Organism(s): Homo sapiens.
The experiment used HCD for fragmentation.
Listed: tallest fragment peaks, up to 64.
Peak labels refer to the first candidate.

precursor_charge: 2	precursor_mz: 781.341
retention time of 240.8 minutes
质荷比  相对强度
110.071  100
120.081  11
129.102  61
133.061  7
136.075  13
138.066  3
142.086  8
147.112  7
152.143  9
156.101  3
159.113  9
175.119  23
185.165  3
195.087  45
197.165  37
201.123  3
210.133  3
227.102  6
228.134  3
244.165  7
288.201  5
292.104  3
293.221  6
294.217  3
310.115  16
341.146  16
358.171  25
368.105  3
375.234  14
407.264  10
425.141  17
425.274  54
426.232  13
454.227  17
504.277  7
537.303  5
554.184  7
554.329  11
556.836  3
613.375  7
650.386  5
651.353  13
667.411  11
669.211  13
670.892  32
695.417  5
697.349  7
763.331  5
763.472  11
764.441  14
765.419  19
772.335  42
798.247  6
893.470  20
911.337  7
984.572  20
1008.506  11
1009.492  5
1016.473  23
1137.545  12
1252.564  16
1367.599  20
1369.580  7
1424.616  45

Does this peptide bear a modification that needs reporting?
None to report.

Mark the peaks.
175.119 y1
288.201 y2
375.234 y3
504.277 y4
651.353 y5
764.441 y6
893.470 y7
1008.506 y8
1137.545 y9
1252.564 y10
1367.599 y11
1424.616 y12
195.087 b2
310.115 b3
425.141 b4
554.184 b5
669.211 b6
798.247 b7
911.337 b8
292.104 b3-H2O
772.335 precursor-H2O^2+
201.123 int. SI
110.071 immonium H
120.081 immonium F

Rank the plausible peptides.
1. HGDDEDELFESIR (prob. 99%)

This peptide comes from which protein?
Protein kinase C delta type (PRKCD, Q05655), residues 549 to 561.

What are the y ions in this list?
y1, y2, y3, y4, y5, y6, y7, y8, y9, y10, y11 and y12.